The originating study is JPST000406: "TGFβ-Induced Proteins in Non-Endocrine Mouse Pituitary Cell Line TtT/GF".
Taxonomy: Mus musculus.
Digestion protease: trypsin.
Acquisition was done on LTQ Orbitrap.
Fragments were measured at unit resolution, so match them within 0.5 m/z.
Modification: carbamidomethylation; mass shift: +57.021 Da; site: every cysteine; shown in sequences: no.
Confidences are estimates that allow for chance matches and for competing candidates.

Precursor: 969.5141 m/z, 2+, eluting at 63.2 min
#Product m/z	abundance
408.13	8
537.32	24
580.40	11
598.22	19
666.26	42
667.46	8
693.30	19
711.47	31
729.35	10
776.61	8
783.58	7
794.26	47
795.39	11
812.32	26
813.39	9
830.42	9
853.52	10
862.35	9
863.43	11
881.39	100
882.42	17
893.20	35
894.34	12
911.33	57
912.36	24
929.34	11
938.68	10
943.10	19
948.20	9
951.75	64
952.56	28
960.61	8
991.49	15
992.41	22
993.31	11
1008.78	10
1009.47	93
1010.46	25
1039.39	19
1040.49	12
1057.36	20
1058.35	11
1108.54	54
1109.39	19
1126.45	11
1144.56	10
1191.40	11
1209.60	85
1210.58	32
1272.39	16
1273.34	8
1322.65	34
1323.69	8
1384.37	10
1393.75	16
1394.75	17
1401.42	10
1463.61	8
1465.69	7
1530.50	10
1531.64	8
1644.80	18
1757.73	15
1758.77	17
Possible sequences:
#1 TLTGTAALTVQSQEENLR[+6.0201], 0.99
Chemical formula: C74[13C]6H138N24O31
Theoretical neutral mass: 1937.0161 Da
Matched intensity: 65%
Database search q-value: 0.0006
Species: Mus musculus
Measured neutral mass: 1937.014 Da
Residues the ladder does not order: T1-L2, T3-G4, T5-A6
Marked peaks: y3 408.13, y4 537.32, y5 666.26, y6 794.26, y7 881.39, y8 1009.47, y9 1108.54, y10 1209.60, y11 1322.65, y12 1393.75, y14^2 783.58, y16^2 862.35, b8 729.35, b9 830.42, b12 1144.56, b16 1644.80, b17 1757.73, y7-18 863.43, y8-18 991.49, y8-17 992.41, y16-18^2 853.52, b7-18 598.22, b8-18 711.47, b9-18 or y15^2 812.32, parent-18^2 960.61, y5 13C 667.46, y6 13C 795.39, y7 13C 882.42, y8-17 13C 993.31, y8 13C 1010.46, y9 13C 1109.39, y10 13C 1210.58, y11 13C 1323.69, y12 13C 1394.75, b17 13C 1758.77